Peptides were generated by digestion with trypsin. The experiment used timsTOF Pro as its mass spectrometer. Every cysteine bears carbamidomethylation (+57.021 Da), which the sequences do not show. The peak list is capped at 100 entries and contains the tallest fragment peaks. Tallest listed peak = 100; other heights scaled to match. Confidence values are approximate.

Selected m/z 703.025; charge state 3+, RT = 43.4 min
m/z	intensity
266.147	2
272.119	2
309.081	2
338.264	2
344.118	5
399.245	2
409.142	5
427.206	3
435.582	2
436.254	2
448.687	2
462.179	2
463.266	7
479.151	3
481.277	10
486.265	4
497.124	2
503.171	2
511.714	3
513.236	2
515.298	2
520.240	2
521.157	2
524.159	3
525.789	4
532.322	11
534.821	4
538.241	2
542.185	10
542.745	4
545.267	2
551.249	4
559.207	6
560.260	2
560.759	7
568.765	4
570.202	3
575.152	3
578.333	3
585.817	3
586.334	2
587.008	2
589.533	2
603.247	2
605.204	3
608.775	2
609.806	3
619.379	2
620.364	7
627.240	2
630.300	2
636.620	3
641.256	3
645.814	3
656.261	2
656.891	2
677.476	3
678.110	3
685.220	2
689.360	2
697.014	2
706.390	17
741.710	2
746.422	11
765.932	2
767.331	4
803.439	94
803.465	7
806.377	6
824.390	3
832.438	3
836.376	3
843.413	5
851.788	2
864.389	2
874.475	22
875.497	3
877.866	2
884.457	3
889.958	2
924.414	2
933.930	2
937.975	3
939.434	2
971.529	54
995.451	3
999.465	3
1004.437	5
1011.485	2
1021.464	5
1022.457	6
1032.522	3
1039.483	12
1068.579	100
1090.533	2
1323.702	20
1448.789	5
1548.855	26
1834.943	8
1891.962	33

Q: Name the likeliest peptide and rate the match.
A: TNGGNDPKPGTPPAPSSPFLR, probability 0.99

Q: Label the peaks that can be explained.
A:
ion	m/z
internal PPA	266.15
internal GGND	344.12
internal PKPGT	481.28
y9 2+	486.27
y4-NH3	515.30
b11 2+	520.24
y10-H2O 2+	525.79
y4	532.32
b6-NH3	542.19
b6	559.21
b12-NH3 2+	560.26
b12 2+	568.77
b13-NH3 2+	608.78
b7	656.26
y6-NH3	689.36
precursor-H2O 3+	697.01
y6	706.39
y15-H2O 2+	765.93
b8-NH3	767.33
y7	803.44
y16 2+	832.44
b9-NH3	864.39
y8	874.48
y19-NH3 2+	937.98
y9	971.53
a11	1011.49
b11-H2O	1021.46
b11-NH3	1022.46
b11	1039.48
y10	1068.58
y13	1323.70
y15	1548.86
y18	1834.94
y19	1891.96

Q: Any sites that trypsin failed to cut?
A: It has none.

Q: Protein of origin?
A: Coagulation factor VIIi (LOC118936561, A0A8C7NPX7, Oncorhynchus mykiss), residues 322 to 342; number of other genes with the same peptide: 1.

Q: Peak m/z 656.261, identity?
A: The signal at m/z 656.261 corresponds to b7, namely the first 7 residues (TNGGNDP), charge 1+.

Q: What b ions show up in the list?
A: b6, b7, b11 and b12.